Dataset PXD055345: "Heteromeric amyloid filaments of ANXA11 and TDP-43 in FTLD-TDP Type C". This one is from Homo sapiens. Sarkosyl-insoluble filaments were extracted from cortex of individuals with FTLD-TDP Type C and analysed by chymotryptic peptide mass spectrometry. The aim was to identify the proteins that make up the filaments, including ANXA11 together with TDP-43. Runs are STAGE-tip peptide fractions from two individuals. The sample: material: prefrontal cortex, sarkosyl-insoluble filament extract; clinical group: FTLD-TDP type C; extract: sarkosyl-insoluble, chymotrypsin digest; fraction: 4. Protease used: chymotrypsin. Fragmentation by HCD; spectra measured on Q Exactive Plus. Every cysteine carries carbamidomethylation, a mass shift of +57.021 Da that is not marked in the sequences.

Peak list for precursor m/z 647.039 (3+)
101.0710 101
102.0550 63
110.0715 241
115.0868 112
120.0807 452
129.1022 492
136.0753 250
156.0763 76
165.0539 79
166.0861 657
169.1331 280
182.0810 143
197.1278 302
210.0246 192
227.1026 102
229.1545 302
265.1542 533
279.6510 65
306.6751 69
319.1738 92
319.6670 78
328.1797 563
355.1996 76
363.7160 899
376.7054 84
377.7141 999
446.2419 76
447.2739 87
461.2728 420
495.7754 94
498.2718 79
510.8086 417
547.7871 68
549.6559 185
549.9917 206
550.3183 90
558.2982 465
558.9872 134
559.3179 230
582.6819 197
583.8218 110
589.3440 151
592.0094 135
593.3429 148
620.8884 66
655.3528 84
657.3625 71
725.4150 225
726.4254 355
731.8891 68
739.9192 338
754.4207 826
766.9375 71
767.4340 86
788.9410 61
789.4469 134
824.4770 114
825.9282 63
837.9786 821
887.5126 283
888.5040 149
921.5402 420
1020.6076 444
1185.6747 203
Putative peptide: KRGSEPVPEKKLEPVVF
Confidence: fairly high, 90%
Modified residues: none | Calculated mass: 1938.0938 Da | Backbone bonds with an ion: 6 of 16 | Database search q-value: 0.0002 | Precursor neutral mass: 1938.095 Da
Peak labels:
101.0710 101 ?
102.0550 63 immonium E
110.0715 241 ?
115.0868 112 ?
120.0807 452 immonium F
129.1022 492 ?
136.0753 250 ?
156.0763 76 ?
165.0539 79 ?
166.0861 657 y1
169.1331 280 internal-PV-CO
182.0810 143 ?
197.1278 302 internal-PV
210.0246 192 ?
227.1026 102 internal-EP
229.1545 302 ?
265.1542 533 y2
279.6510 65 b5²⁺
306.6751 69 ?
319.1738 92 b6-H2O²⁺
319.6670 78 b6-NH3²⁺
328.1797 563 b6²⁺
355.1996 76 internal-PEK
363.7160 899 ?
376.7054 84 ?
377.7141 999 b7²⁺
446.2419 76 ?
447.2739 87 ?
461.2728 420 y4
495.7754 94 ?
498.2718 79 ?
510.8086 417 ?
547.7871 68 ?
549.6559 185 ?
549.9917 206 ?
550.3183 90 ?
558.2982 465 b5
558.9872 134 ?
559.3179 230 ?
582.6819 197 ?
583.8218 110 ?
589.3440 151 ?
592.0094 135 ?
593.3429 148 y10²⁺
620.8884 66 ?
655.3528 84 b6
657.3625 71 ?
725.4150 225 internal-PEKKLE
726.4254 355 a7
731.8891 68 ?
739.9192 338 b13²⁺
754.4207 826 b7
766.9375 71 ?
767.4340 86 ?
788.9410 61 ?
789.4469 134 ?
824.4770 114 ?
825.9282 63 ?
837.9786 821 b15²⁺
887.5126 283 b16²⁺
888.5040 149 ?
921.5402 420 ?
1020.6076 444 ?
1185.6747 203 y10